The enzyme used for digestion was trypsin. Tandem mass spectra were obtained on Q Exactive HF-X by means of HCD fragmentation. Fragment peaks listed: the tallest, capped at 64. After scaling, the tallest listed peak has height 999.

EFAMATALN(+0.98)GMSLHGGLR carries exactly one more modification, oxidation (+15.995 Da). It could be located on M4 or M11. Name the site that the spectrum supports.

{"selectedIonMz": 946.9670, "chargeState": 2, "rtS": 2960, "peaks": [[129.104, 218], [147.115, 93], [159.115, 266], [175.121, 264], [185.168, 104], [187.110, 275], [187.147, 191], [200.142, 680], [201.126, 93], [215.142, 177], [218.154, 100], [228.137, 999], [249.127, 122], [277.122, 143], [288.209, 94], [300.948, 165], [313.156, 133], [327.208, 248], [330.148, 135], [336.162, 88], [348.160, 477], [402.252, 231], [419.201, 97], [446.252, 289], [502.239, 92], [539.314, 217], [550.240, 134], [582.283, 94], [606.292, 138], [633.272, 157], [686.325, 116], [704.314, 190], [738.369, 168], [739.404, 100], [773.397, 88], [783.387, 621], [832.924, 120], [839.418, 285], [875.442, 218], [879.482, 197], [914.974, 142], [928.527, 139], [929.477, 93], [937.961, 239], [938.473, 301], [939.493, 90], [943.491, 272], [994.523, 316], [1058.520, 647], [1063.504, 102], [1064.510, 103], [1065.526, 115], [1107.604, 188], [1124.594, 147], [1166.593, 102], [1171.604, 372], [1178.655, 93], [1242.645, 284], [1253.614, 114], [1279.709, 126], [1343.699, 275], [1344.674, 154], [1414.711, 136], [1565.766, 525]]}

The modification is placed on M11, which gives EFAMATALN(+0.98)GM(+15.99)SLHGGLR. Localization to M11 is in line with y10 at 1058.520, y11 at 1171.604 and y12 at 1242.645; localization to M4 is not.

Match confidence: secure
Annotated peaks: {"175.12": "y1", "228.14": "int. GGL", "249.13": "a2", "277.12": "b2", "288.21": "y2", "330.15": "b3-18", "348.16": "b3", "402.25": "y4", "539.31": "y5", "550.24": "b5", "704.31": "b7-18", "773.40": "y15(2+)", "937.96": "prec-18(2+)", "943.49": "y9", "994.52": "y10-64", "1058.52": "y10", "1107.60": "y11-64", "1171.60": "y11", "1242.65": "y12", "1343.70": "y13"}